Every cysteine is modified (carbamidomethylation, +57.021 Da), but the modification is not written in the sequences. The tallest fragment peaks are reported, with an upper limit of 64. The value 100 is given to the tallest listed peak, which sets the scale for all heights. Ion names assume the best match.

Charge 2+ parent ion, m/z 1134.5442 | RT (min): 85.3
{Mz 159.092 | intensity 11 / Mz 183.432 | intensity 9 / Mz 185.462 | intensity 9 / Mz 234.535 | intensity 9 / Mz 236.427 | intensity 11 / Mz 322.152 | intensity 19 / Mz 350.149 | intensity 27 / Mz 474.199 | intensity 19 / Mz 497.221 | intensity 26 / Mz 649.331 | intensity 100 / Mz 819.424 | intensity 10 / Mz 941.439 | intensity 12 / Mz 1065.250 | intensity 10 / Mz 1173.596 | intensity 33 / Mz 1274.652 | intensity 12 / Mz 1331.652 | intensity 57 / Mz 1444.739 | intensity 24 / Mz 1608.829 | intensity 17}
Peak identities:
y(6): 649.331
y(8): 819.424
y(12): 1173.596
y(13): 1274.652
y(14): 1331.652
y(15): 1444.739
b(2): 350.149
b(3): 497.221
a(2): 322.152
YFY internal: 474.199
imm(W): 159.092
Ranking:
1. WYFYYLGTGPEAGLPYGANK picked at isotope +1: highly likely, 90%
Theoretical neutral mass: 2266.0735 Da
Explained intensity: 82%
Cleavages seen: 8 of 19

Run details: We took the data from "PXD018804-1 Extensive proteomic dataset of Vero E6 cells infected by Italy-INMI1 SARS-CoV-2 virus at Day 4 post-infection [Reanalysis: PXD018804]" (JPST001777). Proteomic profiling of Vero E6 cells infected with the SARS-CoV-2 isolate Italy-INMI1, aimed at defining viral peptides suitable for detection. Cells were harvested 4 days after infection at a multiplicity of infection of 0.01. Experimental condition: organism: Chlorocebus sabaeus and SARS-CoV-2; strain: Vero E6 cells; virus isolate Italy-INMI1; material: cells; treatment: SARS-CoV-2 infection; dose: multiplicity of infection 0.01; time: 4 days post-infection. Protease used: trypsin. Acquisition was done on Q Exactive HF.